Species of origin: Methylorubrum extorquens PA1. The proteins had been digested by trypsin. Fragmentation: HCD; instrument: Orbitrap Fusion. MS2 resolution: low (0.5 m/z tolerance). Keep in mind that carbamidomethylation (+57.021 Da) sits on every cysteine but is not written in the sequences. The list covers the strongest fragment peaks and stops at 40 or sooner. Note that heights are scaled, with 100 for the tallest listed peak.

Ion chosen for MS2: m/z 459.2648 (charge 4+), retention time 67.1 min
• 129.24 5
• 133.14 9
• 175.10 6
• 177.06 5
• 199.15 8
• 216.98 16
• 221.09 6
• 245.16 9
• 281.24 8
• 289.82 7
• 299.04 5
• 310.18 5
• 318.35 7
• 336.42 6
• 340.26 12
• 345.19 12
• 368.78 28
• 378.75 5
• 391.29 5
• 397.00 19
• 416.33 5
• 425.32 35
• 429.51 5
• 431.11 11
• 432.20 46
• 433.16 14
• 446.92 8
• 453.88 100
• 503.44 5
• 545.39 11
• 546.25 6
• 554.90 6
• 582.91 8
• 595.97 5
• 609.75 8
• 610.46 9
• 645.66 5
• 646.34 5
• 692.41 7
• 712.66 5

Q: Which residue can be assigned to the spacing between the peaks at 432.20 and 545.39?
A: Subtraction gives 113.19, which matches the residue mass of leucine or isoleucine (L/I) (113.08).

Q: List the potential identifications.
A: MLEKLPHAIGQALSGLR
Est. probability: 0.99

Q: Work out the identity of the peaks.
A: y4 432.20 | b7^2 425.32 | y4^2 or a2 216.98 | y4+i 433.16 | y3 345.19 | y5 545.39 | b2 245.16 | y12^2 610.46 | y1 175.10

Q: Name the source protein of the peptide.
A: Phosphatidylethanolamine-binding protein (TK0001_5230, A0A2N9AWV3), residues 1 to 17.

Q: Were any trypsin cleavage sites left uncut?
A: Yes, 1: after K4.

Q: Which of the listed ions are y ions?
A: y1, y3, y4, y5 and y12.